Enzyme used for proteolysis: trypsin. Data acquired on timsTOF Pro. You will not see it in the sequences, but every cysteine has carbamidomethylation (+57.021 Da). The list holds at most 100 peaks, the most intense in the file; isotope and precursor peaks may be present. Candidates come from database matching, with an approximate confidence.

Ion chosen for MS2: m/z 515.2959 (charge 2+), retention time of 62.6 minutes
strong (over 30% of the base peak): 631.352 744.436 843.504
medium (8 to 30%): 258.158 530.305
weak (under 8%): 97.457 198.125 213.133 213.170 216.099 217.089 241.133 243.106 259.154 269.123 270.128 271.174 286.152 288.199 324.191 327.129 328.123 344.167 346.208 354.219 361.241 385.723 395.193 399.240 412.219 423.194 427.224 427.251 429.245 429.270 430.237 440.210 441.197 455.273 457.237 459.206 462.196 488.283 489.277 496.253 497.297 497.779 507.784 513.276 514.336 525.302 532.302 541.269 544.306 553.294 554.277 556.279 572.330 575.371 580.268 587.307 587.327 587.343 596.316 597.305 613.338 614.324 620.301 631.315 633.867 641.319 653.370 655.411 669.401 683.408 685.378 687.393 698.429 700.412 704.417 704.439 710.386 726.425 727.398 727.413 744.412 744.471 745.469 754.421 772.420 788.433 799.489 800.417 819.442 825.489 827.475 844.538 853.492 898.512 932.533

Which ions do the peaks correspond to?
530.305 (y_4+), 631.352 (y_5+), 744.436 (y_6+), 843.504 (y_7+), 286.152 (b_2+), 399.240 (b_3+), 614.324 (b_5+), 271.174 (y_2-NH3+), 513.276 (y_4-NH3+), 613.338 (y_5-H2O+), 726.425 (y_6-H2O+), 727.413 (y_6-NH3+), 825.489 (y_7-H2O+), 596.316 (b_5-H2O+), 597.305 (b_5-NH3+), 258.158 (a_2+), 216.099 (int. TN), 457.237 (int. LTNQ)

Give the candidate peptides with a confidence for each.
WVLTNQLR (secure)

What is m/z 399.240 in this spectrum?
m/z 399.240 represents b_3+, namely the first 3 residues (WVL), charge 1+.

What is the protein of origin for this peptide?
Uncharacterized protein C19F5.03 (SPBC19F5.03, O60162), residues 396 to 403.